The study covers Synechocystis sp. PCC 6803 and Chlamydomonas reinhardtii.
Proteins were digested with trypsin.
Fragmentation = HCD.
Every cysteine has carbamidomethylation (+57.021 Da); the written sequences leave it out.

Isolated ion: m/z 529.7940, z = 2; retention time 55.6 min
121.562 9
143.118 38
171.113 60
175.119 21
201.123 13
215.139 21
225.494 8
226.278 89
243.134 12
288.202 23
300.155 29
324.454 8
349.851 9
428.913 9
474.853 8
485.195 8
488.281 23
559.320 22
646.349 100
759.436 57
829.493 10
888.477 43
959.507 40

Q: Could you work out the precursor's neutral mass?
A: 1057.573 Da, from (m/z − 1.00728) × 2.

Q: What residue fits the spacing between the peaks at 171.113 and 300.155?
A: Taking the difference yields 129.042, in agreement with glutamate (E), residue mass 129.043.

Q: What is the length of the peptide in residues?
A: Residues: 10.

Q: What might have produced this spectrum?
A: VAELSAAELR
How sure: 99%
Other contenders: none

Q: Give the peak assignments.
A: a2 at 143.118; b2 at 171.113; y1 at 175.119; int. LS at 201.123; int. EL-CO at 215.139; int. EL at 243.134; y2 at 288.202; b3 at 300.155; y4 at 488.281; y5 at 559.320; y6 at 646.349; y7 at 759.436; y8 at 888.477; y9 at 959.507

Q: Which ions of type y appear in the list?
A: y1, y2, y4, y5, y6, y7, y8 and y9.